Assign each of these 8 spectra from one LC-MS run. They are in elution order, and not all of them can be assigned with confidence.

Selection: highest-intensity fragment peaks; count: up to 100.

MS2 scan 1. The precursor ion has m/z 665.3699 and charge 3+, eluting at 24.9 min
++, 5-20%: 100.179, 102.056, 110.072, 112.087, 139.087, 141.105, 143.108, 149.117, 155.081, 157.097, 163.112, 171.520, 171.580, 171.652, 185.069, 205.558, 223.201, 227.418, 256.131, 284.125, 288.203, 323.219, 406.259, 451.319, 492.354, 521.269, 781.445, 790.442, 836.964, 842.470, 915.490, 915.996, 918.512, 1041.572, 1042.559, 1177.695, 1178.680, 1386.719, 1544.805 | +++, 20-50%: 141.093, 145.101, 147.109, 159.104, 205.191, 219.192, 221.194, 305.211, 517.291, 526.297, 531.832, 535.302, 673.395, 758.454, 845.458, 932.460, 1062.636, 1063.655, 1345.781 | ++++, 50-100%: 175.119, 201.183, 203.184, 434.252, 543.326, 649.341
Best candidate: [iTRAQ8plex]-ETNPADSK[iTRAQ8plex]PGTIR
Probability: 99%
Runners-up: none close
Assignments: 175.119 = y1, 288.203 = y2, 543.326 = y5, 1062.636 = y7, 531.832 = y7 2+, 1177.695 = y8, 1345.781 = y10, 673.395 = y10 2+, 434.252 = b1, 535.302 = b2, 649.341 = b3, 932.460 = b6, 526.297 = y5-NH3, 517.291 = b2-H2O, 845.458 = b11-NH3 2+, 406.259 = a1, 155.081 = internal PG, 256.131 = internal PGT, 284.125 = internal PAD, 102.056 = E immonium, 112.087 = R-NH3 immonium, 305.211 = tag ion

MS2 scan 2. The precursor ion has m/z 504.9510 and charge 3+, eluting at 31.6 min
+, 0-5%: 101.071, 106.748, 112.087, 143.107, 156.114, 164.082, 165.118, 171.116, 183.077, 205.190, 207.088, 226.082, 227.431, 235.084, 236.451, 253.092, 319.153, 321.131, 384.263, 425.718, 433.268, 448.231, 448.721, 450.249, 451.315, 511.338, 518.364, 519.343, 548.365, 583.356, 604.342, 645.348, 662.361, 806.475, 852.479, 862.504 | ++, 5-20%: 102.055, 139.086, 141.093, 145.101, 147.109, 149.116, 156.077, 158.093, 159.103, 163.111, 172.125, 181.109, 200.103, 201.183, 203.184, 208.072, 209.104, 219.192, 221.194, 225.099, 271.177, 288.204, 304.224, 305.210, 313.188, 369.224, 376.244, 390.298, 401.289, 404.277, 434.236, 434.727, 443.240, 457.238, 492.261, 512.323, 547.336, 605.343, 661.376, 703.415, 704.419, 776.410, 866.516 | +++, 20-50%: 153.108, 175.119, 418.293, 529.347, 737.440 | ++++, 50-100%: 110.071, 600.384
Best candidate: [iTRAQ8plex]-LENN[Deamidated]HAQLLR
Probability: 90%
Runners-up: [iTRAQ8plex]-LEN[Deamidated]NHAQLLR, probability 10%
Assignments, assuming the first: 175.119 = y1, 288.204 = y2, 401.289 = y3, 529.347 = y4, 600.384 = y5, 737.440 = y6, 369.224 = y6 2+, 852.479 = y7, 418.293 = b1, 547.336 = b2, 661.376 = b3, 776.410 = b4, 457.238 = b5 2+, 158.093 = y1-NH3, 271.177 = y2-NH3, 384.263 = y3-NH3, 511.338 = y4-H2O, 512.323 = y4-NH3, 583.356 = y5-NH3, 448.231 = b5-H2O 2+, 448.721 = b5-NH3 2+, 390.298 = a1, 519.343 = a2, 181.109 = internal HA-CO, 200.103 = internal AQ, 209.104 = internal HA, 225.099 = internal N[Deamidated]H-CO, 253.092 = internal N[Deamidated]H, 313.188 = internal AQL, 450.249 = internal HAQL, 101.071 = Q immonium, 102.055 = E immonium, 110.071 = H immonium, 112.087 = R-NH3 immonium, 305.210 = tag ion

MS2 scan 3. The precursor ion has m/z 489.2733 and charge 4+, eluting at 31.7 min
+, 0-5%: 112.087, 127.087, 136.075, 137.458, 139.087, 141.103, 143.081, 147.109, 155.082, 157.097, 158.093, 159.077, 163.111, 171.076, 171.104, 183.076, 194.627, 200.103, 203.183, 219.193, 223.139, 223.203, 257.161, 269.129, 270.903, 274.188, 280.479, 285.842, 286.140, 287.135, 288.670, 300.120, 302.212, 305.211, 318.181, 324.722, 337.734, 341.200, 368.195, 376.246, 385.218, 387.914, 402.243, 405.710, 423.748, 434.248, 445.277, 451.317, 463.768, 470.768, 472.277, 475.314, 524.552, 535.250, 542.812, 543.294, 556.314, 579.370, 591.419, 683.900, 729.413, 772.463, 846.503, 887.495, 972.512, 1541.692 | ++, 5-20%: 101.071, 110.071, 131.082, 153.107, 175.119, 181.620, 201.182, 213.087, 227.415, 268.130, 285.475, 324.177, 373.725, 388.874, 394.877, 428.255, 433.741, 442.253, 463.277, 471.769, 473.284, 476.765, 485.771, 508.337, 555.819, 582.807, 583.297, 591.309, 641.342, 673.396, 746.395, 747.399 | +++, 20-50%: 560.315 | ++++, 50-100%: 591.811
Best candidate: [iTRAQ8plex]-LRD[Carbamidomethyl]HSPDVLSAQVR
Probability: 65%
Runners-up: another sequence or form, probability 35%
Assignments: 175.119 = y1, 274.188 = y2, 402.243 = y3, 473.284 = y4, 560.315 = y5, 673.396 = y6, 772.463 = y7, 887.495 = y8, 373.725 = b3 2+, 442.253 = b4 2+, 485.771 = b5 2+, 591.811 = b7 2+, 394.877 = b7 3+, 641.342 = b8 2+, 158.093 = y1-NH3, 257.161 = y2-NH3, 385.218 = y3-NH3, 543.294 = y5-NH3, 729.413 = b3-NH3, 433.741 = b4-NH3 2+, 476.765 = b5-H2O 2+, 582.807 = b7-H2O 2+, 583.297 = b7-NH3 2+, 131.082 = internal SA-CO, 159.077 = internal SA, 200.103 = internal AQ, 213.087 = internal PD, 287.135 = internal SAQ, 300.120 = internal SPD, 101.071 = Q immonium, 110.071 = H immonium, 112.087 = R-NH3 immonium, 305.211 = tag ion

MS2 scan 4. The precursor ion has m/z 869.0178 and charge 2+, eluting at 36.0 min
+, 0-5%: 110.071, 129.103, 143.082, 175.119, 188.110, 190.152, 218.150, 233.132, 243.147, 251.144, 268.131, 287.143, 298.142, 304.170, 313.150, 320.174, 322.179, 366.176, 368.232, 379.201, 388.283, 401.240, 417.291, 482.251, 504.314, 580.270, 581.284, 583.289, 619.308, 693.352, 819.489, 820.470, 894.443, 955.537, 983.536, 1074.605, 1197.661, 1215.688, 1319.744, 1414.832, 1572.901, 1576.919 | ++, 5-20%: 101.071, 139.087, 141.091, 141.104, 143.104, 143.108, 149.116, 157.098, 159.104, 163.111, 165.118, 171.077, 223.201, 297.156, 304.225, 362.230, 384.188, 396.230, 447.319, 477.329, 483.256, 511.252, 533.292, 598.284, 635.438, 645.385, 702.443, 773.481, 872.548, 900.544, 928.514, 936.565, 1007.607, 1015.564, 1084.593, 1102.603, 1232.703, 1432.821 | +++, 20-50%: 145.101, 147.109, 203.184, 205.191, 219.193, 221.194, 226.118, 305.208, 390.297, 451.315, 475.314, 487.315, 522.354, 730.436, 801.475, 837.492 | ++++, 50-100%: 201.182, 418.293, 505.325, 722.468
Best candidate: [iTRAQ8plex]-LSPQAVN[Deamidated]SIAK[iTRAQ8plex]
Probability: 99%
Runners-up: none close
Assignments: 451.315 = y1, 522.354 = y2, 635.438 = y3, 722.468 = y4, 837.492 = y5, 936.565 = y6, 1007.607 = y7, 1232.703 = y9, 1319.744 = y10, 418.293 = b1, 505.325 = b2, 730.436 = b4, 801.475 = b5, 900.544 = b6, 1015.564 = b7, 1102.603 = b8, 1215.688 = b9, 819.489 = y5-H2O, 820.470 = y5-NH3, 487.315 = b2-H2O, 1084.593 = b8-H2O, 1197.661 = b9-H2O, 390.297 = a1, 477.329 = a2, 702.443 = a4, 773.481 = a5, 872.548 = a6, 1074.605 = a8, 226.118 = internal PQ, 297.156 = internal PQA, 313.150 = internal SPQ, 384.188 = internal SPQA, 511.252 = internal PQAVN[Deamidated], 598.284 = internal PQAVN[Deamidated]S, 101.071 = Q immonium

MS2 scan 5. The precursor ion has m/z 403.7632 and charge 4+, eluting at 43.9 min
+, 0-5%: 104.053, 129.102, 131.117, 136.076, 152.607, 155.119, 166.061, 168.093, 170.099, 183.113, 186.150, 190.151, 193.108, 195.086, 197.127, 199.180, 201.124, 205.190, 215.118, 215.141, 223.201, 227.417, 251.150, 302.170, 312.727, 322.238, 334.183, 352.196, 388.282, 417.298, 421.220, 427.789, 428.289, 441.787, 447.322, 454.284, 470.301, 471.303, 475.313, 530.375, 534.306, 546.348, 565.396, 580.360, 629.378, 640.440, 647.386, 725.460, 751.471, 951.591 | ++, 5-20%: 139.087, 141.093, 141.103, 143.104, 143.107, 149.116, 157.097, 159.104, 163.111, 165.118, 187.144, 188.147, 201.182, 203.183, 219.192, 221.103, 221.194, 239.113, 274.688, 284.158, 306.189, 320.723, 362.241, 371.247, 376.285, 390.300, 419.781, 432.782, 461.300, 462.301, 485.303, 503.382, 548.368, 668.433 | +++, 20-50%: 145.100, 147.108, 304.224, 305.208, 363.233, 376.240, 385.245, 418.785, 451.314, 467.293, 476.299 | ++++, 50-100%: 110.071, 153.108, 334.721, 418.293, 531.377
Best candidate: unassigned

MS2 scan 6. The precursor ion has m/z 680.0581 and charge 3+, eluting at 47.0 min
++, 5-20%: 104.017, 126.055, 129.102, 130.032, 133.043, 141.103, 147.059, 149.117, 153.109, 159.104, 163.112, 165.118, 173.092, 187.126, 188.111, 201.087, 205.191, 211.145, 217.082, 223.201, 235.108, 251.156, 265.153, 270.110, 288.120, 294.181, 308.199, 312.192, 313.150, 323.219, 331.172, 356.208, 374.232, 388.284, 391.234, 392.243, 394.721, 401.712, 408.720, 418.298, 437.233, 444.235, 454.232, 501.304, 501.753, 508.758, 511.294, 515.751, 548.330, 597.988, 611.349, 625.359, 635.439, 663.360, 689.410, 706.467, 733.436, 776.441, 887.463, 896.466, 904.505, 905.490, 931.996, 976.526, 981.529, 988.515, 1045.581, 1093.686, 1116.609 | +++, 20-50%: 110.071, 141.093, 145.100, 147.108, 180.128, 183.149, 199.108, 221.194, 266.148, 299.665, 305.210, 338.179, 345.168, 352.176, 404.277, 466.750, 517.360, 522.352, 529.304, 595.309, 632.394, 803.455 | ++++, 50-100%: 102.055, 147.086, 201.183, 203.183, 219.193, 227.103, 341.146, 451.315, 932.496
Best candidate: [iTRAQ8plex]-VLN[Deamidated]GNELASEALAK[iTRAQ8plex]
Probability: 99%
Runners-up: none close
Assignments: 451.315 = y1, 522.352 = y2, 635.439 = y3, 706.467 = y4, 404.277 = b1, 517.360 = b2, 632.394 = b3, 689.410 = b4, 803.455 = b5, 932.496 = b6, 1045.581 = b7, 1116.609 = b8, 288.120 = internal ASE, 102.055 = E immonium, 305.210 = tag ion

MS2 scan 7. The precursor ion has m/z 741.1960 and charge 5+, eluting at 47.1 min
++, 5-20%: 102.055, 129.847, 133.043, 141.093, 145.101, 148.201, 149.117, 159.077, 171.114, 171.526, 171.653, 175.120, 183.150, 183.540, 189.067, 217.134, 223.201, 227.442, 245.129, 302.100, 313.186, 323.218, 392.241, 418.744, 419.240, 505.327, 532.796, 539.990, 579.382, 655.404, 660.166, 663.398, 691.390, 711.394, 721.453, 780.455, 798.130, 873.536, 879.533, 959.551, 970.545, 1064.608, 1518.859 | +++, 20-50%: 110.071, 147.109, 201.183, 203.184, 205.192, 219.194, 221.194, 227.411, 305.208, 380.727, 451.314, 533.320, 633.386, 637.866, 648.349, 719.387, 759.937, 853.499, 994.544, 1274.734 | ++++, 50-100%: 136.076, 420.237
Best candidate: [iTRAQ8plex]-DIN[Deamidated]AYNGEEPTEK[iTRAQ8plex]LPFPIIDDK[iTRAQ8plex]NR
Probability: 85%
Runners-up: another sequence or form, probability 15%
Assignments: 175.120 = y1, 721.453 = y3, 418.744 = y4 2+, 1064.608 = y6, 532.796 = y6 2+, 1274.734 = y8, 637.866 = y8 2+, 711.394 = y9 2+, 1518.859 = y10, 759.937 = y10 2+, 420.237 = b1, 533.320 = b2, 648.349 = b3, 719.387 = b4, 392.241 = a1, 505.327 = a2, 691.390 = a4, 663.398 = internal TEK[iTRAQ8plex], 873.536 = internal PTEK[iTRAQ8plex]L, 102.055 = E immonium, 136.076 = Y immonium

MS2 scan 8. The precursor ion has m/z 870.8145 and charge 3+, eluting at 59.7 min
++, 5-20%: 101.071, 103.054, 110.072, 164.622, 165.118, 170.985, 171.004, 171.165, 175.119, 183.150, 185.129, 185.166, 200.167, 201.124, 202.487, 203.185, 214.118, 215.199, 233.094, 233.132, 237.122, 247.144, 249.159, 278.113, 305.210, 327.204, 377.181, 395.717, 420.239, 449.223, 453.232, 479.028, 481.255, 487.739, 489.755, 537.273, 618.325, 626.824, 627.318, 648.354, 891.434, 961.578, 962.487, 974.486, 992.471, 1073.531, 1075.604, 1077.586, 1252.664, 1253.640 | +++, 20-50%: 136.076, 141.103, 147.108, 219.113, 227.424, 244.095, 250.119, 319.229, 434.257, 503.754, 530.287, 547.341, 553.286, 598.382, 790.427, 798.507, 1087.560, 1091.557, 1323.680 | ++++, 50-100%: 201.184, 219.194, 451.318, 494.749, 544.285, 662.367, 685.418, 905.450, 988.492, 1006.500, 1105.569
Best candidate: none found

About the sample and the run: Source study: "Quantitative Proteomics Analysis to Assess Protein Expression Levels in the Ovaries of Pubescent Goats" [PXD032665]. This one is from Capra hircus. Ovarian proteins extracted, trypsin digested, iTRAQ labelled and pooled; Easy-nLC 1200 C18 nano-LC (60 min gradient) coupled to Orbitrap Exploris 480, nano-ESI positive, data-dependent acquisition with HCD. Sample conditions: strain: Anhui white goat; material: ovary; itraq mix: prepubertal and pubertal ovaries. Protein cleavage by trypsin.